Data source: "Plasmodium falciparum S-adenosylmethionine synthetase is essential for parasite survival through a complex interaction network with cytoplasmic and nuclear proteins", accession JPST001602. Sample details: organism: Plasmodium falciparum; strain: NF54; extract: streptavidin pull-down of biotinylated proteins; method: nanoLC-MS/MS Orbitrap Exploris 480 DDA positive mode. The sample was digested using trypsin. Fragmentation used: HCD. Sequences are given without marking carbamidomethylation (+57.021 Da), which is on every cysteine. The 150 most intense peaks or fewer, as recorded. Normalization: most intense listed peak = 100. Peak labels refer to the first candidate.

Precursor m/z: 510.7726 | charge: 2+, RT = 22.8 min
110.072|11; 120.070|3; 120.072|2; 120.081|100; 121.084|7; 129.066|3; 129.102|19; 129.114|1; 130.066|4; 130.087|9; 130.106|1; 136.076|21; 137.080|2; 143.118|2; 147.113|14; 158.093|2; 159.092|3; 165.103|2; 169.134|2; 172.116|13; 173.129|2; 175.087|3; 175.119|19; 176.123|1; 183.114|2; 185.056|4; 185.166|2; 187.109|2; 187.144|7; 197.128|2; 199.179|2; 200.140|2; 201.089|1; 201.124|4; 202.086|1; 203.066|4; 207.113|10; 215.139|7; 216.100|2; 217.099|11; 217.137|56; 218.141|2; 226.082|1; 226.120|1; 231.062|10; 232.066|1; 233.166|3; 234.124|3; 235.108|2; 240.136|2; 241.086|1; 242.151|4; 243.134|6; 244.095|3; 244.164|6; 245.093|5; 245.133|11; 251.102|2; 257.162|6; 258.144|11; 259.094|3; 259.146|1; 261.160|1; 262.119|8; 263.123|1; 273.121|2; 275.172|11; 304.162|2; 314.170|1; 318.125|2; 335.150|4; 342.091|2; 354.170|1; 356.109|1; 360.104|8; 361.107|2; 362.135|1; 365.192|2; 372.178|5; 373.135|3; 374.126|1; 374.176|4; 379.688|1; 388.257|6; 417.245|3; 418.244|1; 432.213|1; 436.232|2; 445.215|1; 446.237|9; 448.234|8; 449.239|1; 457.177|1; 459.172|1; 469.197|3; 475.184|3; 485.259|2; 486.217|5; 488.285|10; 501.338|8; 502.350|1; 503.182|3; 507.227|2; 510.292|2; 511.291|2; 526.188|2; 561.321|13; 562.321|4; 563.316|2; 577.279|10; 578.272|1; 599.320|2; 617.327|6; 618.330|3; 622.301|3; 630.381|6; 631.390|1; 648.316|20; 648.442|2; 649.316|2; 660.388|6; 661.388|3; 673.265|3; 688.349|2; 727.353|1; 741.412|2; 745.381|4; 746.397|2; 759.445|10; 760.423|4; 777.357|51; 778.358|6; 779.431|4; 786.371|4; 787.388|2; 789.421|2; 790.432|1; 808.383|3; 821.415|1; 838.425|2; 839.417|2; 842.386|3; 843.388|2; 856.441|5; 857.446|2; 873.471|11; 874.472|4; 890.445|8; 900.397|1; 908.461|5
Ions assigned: 147.113 = y1 +K | 275.172 = y2 +Q | 388.257 = y3 +I | 501.338 = y4 +L | 630.381 = y5 +E | 873.471 = y7 +NE | 262.119 = b2 +FN | 129.102 = y1-H2O | 130.087 = y1-NH3 | 257.162 = y2-H2O | 258.144 = y2-NH3 | 741.412 = y6-H2O | 856.441 = y7-NH3 | 245.093 = b2-NH3 | 503.182 = b4-NH3 | 234.124 = a2 | 354.170 = internal EEL-H2O | 372.178 = internal EEL | 373.135 = internal NEE | 485.259 = internal EELI | 486.217 = internal NEEL | 120.081 = imm F | 121.084 = imm F isotope | 259.146 = y2-NH3 isotope | 263.123 = b2 isotope | 631.390 = y5 isotope | 857.446 = y7-NH3 isotope | 874.472 = y7 isotope
Best match: FNEELIQK
How sure: 99%
Monoisotopic mass: 1019.5288 Da; Precursor mass error: +1.8 ppm; Explained intensity: 32%; Backbone bonds with an ion: 7 of 7; Precursor neutral mass: 1019.531 Da; Order not shown by the fragments: none
Further peaks fit a co-eluting peptide: MIEAMGVDR (2+), giving 175.119 = y1 | 245.133 = b2 | 374.176 = b3 | 445.215 = b4 | 446.237 = y4 | 577.279 = y5 | 648.316 = y6 | 777.357 = y7 | 890.445 = y8